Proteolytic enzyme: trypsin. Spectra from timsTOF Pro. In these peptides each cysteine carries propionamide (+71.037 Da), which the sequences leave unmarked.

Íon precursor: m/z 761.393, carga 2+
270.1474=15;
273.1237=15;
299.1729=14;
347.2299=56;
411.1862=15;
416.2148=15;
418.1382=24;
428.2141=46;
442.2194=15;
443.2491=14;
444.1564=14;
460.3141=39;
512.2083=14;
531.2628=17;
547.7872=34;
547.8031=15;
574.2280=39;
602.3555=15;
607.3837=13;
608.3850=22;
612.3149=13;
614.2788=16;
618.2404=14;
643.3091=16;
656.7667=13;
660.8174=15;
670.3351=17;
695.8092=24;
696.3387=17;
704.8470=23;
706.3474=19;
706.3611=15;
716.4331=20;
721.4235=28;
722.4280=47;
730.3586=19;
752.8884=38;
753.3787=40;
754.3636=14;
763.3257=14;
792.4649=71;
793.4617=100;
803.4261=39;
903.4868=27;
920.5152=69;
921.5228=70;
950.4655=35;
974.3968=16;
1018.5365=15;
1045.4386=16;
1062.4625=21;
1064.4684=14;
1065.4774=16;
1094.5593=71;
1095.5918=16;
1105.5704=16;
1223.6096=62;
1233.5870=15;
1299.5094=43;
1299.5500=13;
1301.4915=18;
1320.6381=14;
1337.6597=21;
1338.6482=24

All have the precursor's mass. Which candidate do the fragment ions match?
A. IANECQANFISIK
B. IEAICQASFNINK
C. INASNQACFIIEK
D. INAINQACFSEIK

A
The number of matched b and y ions is 15 for A, 1 for B, 4 for C and 4 for D.

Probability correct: 0.99
Matched peaks:
- 347.2299: y3 +SIK
- 460.3141: y4 +I
- 607.3837: y5 +F
- 721.4235: y6 +N
- 792.4649: y7 +A
- 920.5152: y8 +Q
- 1094.5593: y9 +C
- 547.7872: y9(2+)
- 1223.6096: y10 +E
- 612.3149: y10(2+)
- 1337.6597: y11 +N
- 704.8470: y12(2+) +A
- 299.1729: b3 +IAN
- 428.2141: b4 +E
- 1062.4625: b9
- 903.4868: y8-17
- 1320.6381: y11-17
- 660.8174: y11-17(2+)
- 696.3387: y12-17(2+)
- 411.1862: b4-17
- 1045.4386: b9-17
- 752.8884: precursor-17(2+)
- 418.1382: int NEC
- 921.5228: y8 isotope